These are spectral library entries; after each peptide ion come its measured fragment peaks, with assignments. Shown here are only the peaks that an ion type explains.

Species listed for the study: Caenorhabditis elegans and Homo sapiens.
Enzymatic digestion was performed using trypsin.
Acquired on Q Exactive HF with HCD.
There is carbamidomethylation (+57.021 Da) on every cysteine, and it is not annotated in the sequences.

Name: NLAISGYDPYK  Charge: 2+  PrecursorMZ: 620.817
86.097;74 [imm. L/I],
88.040;11 [imm. D],
129.102;24 [y_1-H2O],
130.087;21 [y_1-NH3],
136.076;36 [imm. Y],
147.113;47 [y_1],
157.133;8 [LA-CO internal],
173.129;8 [IS-CO internal],
183.113;20 [IS-H2O internal],
185.130;6 [LA internal],
200.140;100 [a_2],
201.123;9 [IS internal],
211.108;8 [b_2-NH3],
213.087;19 [DP internal],
228.134;81 [b_2],
233.128;26 [PY-CO internal],
261.124;20 [PY internal],
271.176;6 [a_3],
281.162;5 [b_3-H2O],
282.144;9 [b_3-NH3],
299.171;46 [b_3],
310.177;16 [y_2],
389.220;5 [y_3-H2O],
407.226;85 [y_3],
423.150;10 [SGYD internal],
522.256;8 [y_4],
742.341;13 [y_6],
829.377;39 [y_7],
942.457;21 [y_8],
1013.495;23 [y_9]
Est. probability: 0.99